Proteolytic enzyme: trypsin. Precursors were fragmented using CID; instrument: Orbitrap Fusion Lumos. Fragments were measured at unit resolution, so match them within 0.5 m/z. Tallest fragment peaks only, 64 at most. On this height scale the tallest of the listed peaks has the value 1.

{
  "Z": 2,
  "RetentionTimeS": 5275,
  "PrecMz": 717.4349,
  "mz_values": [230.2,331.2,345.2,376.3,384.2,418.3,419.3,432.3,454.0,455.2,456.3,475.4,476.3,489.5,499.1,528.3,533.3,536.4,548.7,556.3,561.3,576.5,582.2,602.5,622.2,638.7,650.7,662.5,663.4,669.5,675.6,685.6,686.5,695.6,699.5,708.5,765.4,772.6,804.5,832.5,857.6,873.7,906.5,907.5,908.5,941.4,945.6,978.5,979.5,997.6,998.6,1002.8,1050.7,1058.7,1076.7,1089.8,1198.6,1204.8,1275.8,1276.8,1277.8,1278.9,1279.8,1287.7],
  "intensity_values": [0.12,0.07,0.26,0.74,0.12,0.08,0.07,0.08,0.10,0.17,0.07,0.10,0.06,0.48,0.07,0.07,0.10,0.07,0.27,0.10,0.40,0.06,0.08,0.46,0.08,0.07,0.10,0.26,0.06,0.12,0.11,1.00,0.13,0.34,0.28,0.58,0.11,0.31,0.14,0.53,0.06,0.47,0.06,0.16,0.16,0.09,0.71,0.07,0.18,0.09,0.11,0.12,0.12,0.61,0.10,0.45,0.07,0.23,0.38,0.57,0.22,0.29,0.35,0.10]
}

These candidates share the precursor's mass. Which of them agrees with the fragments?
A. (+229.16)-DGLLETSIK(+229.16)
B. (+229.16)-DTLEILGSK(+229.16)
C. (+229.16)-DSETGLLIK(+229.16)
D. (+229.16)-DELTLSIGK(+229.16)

Answer: C
Matched b and y ions per candidate: 7 for A, 4 for B, 14 for C and 4 for D.

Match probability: 0.99
Annotation: b1 345.2, y1 376.3, b2 432.3, y2 489.5, a3 533.3, y8-H2O++ 536.4, b3 561.3, y3 602.5, b4 662.5, b4 M+1 663.4, p-H2O++ 708.5, y5 772.6, a6 804.5, b6 832.5, y6 873.7, b7 945.6, y7 1002.8, b8 1058.7, y8 1089.8